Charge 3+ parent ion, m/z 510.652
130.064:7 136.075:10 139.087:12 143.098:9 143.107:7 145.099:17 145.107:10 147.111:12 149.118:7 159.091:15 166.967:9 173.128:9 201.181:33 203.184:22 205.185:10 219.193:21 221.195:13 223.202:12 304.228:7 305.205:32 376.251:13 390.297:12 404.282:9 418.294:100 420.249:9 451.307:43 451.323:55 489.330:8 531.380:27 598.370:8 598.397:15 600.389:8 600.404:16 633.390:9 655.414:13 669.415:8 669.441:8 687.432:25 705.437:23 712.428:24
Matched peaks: 451.32 y1, 598.40 y2, 655.41 y3, 712.43 y4, 418.29 b1, 531.38 b2, 705.44 b4, 600.40 b3-18, 687.43 b4-18, 390.30 a1
Proposed peptide: (+304.21)-LLSSLGGFK(+304.21)
Chance of being right: 99%
Runners-up: none
Modified residues: an iTRAQ 8-plex tag on the N-terminus and an iTRAQ 8-plex tag on K9
Formula: C57[13C]14H120N16[15N]2O18
Bonds covered: 7 of 8
Protein: TOG domain-containing protein (GCN1, A0ABI7ZU50)
Protein positions: 635-643
Measured neutral mass: 1528.934 Da
Stretches of unproven order: none

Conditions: Material from Felis catus was analysed. Sample conditions: time: 7 days post-infection. The proteins had been digested by trypsin. Tandem mass spectra were obtained on TripleTOF 5600.